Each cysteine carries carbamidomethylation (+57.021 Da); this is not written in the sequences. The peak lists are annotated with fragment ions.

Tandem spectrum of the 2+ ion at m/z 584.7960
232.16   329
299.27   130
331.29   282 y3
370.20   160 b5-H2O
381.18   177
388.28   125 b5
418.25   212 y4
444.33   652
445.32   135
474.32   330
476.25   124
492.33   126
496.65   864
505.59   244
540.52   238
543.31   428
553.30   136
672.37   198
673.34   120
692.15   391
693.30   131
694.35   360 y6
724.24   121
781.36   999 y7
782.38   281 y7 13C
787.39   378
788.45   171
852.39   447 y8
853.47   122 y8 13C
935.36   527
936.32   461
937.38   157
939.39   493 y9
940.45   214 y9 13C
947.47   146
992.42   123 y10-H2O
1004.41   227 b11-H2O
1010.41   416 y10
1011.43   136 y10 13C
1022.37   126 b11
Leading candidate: SAASASEFSALK
Chance of being right: 0.99
PTMs: none
Error: +0.2 ppm
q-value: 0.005
From protein: Interference hedgehog (ihog, Q9VM64)
Residues: 658-669
Organism: Drosophila melanogaster
Observed mass: 1167.577 Da
Cleavage: one end was not made by the enzyme
Residues whose order the peaks leave open: S1-A2, E7-F8, A10-L11

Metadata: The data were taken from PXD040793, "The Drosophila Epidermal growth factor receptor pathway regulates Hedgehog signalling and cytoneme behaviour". The sample was sourced from Drosophila melanogaster. Experimental condition: material: whole larvae; genotype: act-Gal4, Gal80ts > UAS-Ihog-RFP; treatment: RFP-Trap pull-down of Ihog-RFP; time: 18 h transgene expression; extract: RFP-Trap immunoprecipitate. Proteins were cut into peptides with trypsin. Measured on LTQ Orbitrap Velos (CID). Low-resolution MS/MS; allow 0.5 m/z on fragment masses.